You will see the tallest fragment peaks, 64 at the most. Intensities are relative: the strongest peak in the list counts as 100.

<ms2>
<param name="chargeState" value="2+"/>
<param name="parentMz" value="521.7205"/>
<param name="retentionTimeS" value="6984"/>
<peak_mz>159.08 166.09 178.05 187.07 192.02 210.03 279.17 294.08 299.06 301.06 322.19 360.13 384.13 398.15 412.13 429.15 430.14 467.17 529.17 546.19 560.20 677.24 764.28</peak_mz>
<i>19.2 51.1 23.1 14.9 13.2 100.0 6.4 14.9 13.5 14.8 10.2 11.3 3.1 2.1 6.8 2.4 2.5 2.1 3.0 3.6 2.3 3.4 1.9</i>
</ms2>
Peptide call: DAMGGNMSLF (confidence 99%)
Calculated mass: 1041.4260 Da; Bonds covered: 5 of 9; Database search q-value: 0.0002; Organism: Salmo salar; Peptide ends: one end was not made by the enzyme
Peak identities: y1 at 166.09, a2 at 159.08, b2 at 187.07, internal-MGGN at 360.13, y2 at 279.17, b6 at 546.19, b7 at 677.24, b6-NH3 at 529.17, b8 at 764.28

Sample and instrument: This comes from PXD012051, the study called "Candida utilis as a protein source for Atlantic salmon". The sample material stems from Salmo salar. Sample conditions: material: blood plasma. The peptides come from proteins digested with trypsin. The spectra were recorded on Q Exactive.